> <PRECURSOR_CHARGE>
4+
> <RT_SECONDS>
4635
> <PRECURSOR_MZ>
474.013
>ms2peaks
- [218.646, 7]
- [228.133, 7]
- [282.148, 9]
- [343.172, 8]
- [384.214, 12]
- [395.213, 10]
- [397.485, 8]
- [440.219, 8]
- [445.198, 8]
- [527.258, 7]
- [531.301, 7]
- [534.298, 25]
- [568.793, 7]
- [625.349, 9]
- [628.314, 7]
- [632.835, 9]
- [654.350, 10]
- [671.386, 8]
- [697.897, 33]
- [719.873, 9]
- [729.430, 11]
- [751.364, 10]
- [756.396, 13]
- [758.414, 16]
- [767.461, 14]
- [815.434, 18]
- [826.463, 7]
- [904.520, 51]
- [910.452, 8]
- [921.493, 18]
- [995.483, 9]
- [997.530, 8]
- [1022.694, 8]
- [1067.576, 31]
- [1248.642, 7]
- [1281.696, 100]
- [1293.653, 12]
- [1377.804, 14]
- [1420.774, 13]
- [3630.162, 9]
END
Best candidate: none found

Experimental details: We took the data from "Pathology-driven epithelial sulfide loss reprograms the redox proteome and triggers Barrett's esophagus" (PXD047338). Material from Homo sapiens was analysed. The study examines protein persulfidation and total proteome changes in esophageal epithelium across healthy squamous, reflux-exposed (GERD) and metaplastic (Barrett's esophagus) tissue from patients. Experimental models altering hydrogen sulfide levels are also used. Recorded for this sample: material: esophageal biopsy. The protein sample was treated with trypsin for digestion. Mass spectrometer: timsTOF Pro 2.